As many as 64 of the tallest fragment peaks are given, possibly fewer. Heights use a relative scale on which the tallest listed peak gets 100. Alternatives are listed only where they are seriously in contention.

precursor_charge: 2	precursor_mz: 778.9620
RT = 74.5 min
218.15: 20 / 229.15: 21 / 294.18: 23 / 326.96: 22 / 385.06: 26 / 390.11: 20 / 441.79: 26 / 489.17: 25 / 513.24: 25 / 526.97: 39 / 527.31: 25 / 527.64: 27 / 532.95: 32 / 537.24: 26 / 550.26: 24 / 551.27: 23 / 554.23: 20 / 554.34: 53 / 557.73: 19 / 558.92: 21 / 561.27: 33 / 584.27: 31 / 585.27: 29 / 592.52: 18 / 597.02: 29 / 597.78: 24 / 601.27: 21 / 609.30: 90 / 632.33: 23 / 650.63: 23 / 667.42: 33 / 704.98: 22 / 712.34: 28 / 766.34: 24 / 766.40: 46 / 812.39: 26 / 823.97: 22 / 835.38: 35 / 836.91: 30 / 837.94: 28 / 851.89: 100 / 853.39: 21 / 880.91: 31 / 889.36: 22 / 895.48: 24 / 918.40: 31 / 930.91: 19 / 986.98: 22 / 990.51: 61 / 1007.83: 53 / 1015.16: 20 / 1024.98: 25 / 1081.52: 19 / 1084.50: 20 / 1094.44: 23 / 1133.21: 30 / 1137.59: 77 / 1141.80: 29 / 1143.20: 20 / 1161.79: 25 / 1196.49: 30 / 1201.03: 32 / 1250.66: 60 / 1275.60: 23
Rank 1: RVVAQLLTLMDGLK, 60%
Neutral mass: 1555.909 Da
Ion assignments: 554.34 = b5, 667.42 = b6

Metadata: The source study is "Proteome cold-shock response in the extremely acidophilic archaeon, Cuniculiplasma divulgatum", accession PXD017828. Sample source (organism): Cuniculiplasma divulgatum. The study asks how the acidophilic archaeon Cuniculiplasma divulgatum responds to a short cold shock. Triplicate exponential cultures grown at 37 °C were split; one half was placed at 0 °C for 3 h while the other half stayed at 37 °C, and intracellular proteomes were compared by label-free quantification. Experimental condition: strain: S5 (JCM 30642T); material: cells; medium: modified DSMZ medium 88. Digestion enzyme: trypsin.